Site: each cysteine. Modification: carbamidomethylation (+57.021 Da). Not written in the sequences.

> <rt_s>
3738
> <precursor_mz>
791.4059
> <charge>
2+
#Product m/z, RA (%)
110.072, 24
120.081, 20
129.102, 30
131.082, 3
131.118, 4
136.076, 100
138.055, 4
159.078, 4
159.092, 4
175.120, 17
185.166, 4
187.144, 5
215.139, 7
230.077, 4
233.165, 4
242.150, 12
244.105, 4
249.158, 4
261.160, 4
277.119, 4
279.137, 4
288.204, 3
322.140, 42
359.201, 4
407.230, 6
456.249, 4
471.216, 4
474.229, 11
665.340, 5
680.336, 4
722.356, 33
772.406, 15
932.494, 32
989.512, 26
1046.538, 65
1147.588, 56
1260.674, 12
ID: TGYLTGGPLGSQQFR [0.99]
Mods: none
Chemical formula: C70H108N20O22
Precursor mass error: +1.6 ppm
Bond coverage: 9 of 14
Precursor neutral mass: 1580.797 Da
Stretches of unproven order: T1-G2, P8-L9, S11-F14
Marked peaks: 120.081 immonium F, 131.082 a2, 136.076 immonium Y, 159.078 b2, 175.120 y1, 187.144 int LT-CO, 215.139 int LT, 322.140 b3, 665.340 y5, 722.356 y6, 932.494 y8, 989.512 y9, 1046.538 y10, 1147.588 y11, 1260.674 y12

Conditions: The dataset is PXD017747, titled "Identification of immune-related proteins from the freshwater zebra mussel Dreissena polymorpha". Origin (species): Dreissena polymorpha. Protease for the digest: trypsin. The experiment used Q Exactive HF as its mass spectrometer.